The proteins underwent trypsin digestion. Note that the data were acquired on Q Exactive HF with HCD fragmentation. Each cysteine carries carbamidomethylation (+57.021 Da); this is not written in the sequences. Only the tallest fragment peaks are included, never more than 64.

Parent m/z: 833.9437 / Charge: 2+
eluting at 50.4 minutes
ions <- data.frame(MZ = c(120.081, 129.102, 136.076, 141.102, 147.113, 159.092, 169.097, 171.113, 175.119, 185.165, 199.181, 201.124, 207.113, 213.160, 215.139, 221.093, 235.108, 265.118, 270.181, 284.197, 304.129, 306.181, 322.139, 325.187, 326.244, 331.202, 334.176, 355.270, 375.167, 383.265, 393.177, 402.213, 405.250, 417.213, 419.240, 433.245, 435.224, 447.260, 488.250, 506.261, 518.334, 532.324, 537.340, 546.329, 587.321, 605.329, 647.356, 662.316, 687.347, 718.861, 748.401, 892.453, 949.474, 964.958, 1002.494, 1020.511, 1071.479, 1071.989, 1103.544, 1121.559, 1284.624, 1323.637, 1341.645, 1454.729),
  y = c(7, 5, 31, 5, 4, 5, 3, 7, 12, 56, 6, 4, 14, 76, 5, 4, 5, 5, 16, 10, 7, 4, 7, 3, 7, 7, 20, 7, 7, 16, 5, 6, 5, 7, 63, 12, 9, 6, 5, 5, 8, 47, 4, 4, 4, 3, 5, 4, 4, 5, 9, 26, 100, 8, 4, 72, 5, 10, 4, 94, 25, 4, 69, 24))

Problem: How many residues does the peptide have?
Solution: 16 residues.

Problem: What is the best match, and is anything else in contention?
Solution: LVIGYTAGGSTDIPFR
ID confidence: 99%

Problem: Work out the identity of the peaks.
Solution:
immonium F: 120.081
immonium Y: 136.076
IG internal: 171.113
y1: 175.119
a2: 185.165
b2: 213.160
GY internal: 221.093
YT internal: 265.118
VIG internal: 270.181
GYT-H2O internal: 304.129
GYT internal: 322.139
b3: 326.244
IGY internal: 334.176
a4: 355.270
b4: 383.265
GYTA internal: 393.177
y3-NH3: 402.213
y3: 419.240
VIGY internal: 433.245
IGYT internal: 435.224
a5: 518.334
y4: 532.324
b5: 546.329
y5: 647.356
y13-H2O^2: 662.316
y14-H2O^2: 718.861
y6: 748.401
y8: 892.453
y9: 949.474
y10-H2O: 1002.494
y10: 1020.511
y11-H2O: 1103.544
y11: 1121.559
y12: 1284.624
y13-H2O: 1323.637
y13: 1341.645
y14: 1454.729

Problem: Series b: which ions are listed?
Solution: b2, b3, b4 and b5.

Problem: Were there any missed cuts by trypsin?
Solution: Missed cleavages: none.

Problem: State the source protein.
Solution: UPF0065 protein in gbd 5'region (Q44018), residues 40 to 55 (other genes whose proteins hold it: 3).